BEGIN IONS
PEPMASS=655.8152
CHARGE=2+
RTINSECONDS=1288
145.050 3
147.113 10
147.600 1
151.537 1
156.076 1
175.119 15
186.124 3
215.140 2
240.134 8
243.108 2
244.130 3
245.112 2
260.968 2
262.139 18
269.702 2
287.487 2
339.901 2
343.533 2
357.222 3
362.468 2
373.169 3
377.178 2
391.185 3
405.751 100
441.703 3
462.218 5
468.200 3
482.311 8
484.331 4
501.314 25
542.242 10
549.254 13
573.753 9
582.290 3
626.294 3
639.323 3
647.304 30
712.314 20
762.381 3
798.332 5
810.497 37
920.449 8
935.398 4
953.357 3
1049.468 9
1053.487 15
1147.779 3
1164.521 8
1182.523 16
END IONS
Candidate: KENQVYSAEDK
Probability: 0.99
PTMs: none | Chemical formula: C55H87N15O22 | Calculated mass: 1309.6150 Da | Error: +0.6 ppm | Intensity explained: 41% | Cleavages seen: 8 of 10 | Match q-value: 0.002 | Neutral mass: 1309.616 Da | Residues whose order the peaks leave open: N3-V5
Labelled peaks: 147.113 y1; 240.134 b2-18; 243.108 int. NQ; 244.130 y2-18; 245.112 y2-17; 262.139 y2; 373.169 y3-18; 391.185 y3; 462.218 y4; 549.254 y5; 573.753 b10-18^2+; 582.290 b5-17; 647.304 precursor-17^2+; 712.314 y6; 762.381 b6; 920.449 b8; 1053.487 y9; 1164.521 b10; 1182.523 y10

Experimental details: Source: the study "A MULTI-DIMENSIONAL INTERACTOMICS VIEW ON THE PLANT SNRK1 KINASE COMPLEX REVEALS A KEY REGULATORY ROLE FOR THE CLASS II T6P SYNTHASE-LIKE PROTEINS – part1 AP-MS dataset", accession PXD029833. Sample origin: Arabidopsis thaliana. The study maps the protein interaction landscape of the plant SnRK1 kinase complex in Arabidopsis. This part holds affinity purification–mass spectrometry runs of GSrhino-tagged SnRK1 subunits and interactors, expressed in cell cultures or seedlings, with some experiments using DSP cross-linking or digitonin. The digesting enzyme was trypsin.